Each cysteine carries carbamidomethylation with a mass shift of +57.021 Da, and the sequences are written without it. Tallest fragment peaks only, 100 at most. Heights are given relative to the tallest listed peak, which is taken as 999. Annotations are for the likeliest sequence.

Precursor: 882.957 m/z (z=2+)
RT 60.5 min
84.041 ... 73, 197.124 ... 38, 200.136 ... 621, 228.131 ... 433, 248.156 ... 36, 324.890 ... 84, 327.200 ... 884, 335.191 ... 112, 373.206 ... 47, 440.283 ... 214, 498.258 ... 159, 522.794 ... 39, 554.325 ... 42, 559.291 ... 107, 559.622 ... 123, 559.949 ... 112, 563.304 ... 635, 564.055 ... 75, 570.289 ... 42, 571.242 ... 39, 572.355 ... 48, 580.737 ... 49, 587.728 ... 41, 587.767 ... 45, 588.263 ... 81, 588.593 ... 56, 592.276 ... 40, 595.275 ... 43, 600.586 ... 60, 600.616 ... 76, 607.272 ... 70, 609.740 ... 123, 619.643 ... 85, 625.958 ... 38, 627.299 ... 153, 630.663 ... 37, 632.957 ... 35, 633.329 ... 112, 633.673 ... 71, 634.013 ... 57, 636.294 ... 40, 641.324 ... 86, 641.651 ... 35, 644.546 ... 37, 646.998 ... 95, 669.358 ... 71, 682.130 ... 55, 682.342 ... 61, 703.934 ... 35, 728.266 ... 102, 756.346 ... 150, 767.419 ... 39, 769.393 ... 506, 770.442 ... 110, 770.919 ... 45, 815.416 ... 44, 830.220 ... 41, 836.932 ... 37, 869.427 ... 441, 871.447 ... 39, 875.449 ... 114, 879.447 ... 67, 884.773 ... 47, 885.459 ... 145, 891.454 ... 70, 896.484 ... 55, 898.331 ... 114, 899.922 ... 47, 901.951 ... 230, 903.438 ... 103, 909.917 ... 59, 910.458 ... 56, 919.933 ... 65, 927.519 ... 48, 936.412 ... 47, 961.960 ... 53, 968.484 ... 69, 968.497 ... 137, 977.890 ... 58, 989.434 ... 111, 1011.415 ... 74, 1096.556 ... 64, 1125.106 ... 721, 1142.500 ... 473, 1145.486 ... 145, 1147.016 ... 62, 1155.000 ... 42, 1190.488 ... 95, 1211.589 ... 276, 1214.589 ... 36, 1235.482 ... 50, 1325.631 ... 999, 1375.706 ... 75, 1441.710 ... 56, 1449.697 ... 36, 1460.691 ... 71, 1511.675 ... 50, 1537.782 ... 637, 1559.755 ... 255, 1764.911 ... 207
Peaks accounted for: {"248.156": "y2 +TK", "335.191": "y3 +S", "498.258": "y4 +Y", "627.299": "y5 +E", "756.346": "y6 +E", "869.427": "y7 +L", "968.497": "y8 +V", "1096.556": "y9 +Q", "1211.589": "y10 +D", "1325.631": "y11 +N", "1537.782": "y13 +VL", "769.393": "y13++", "228.131": "b2 +NI", "327.200": "b3 +V", "440.283": "b4 +L", "554.325": "b5 +N", "669.358": "b6 +D", "896.484": "b8 +QV", "879.447": "b8-NH3", "200.136": "a2", "1764.911": "prec"}
Putative peptide: NIVLNDQVLEEYSTK (99%)
PTMs: none; Formula: C77H125N19O28; Calculated monoisotopic mass: 1763.8941 Da; Intensity explained: 47%; Bonds covered: 12 of 14; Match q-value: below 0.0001; Precursor neutral mass: 1763.899 Da; Residues the ladder does not order: N1-I2, T14-K15

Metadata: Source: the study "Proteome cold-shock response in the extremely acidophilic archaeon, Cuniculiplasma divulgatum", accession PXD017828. Taxonomy: Cuniculiplasma divulgatum. Recorded for this sample: strain: S5 (JCM 30642T); material: cells; medium: modified DSMZ medium 88. enzyme=trypsin.